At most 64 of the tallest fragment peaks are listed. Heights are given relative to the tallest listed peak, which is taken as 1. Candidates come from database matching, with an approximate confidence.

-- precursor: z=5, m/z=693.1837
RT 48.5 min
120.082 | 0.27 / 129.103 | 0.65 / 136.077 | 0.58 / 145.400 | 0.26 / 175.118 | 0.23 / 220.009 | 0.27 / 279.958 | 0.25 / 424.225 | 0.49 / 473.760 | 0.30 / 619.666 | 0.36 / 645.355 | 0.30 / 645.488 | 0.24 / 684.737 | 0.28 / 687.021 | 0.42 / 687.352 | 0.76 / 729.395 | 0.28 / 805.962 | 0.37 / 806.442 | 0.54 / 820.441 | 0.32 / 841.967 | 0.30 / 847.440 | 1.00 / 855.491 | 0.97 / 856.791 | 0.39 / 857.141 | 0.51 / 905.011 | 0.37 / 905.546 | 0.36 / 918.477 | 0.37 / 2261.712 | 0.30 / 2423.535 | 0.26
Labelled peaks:
847.44 → y7
855.49 → b16++
136.08 → imm. Y
424.23 → y7++
805.96 → b15++
905.01 → b17++
473.76 → y8++
645.36 → y11++
120.08 → imm. F
175.12 → y1
Interpretation: ALGLTEREIARPFVGVVNSYTELVPGHMHLR (60%) or another sequence or form (40%)

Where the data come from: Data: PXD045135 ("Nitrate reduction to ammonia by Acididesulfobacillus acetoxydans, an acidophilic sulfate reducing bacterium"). Sample species: Acididesulfobacillus acetoxydans. Recorded for this sample: strain: DSM 29876; material: cells; medium: anoxic basal medium with glycerol and yeast extract; time: mid-exponential phase; treatment: nitrate as electron acceptor (20 mM nitrate). The protease here was trypsin. Spectra were acquired by HCD fragmentation; the instrument was Orbitrap Exploris 480.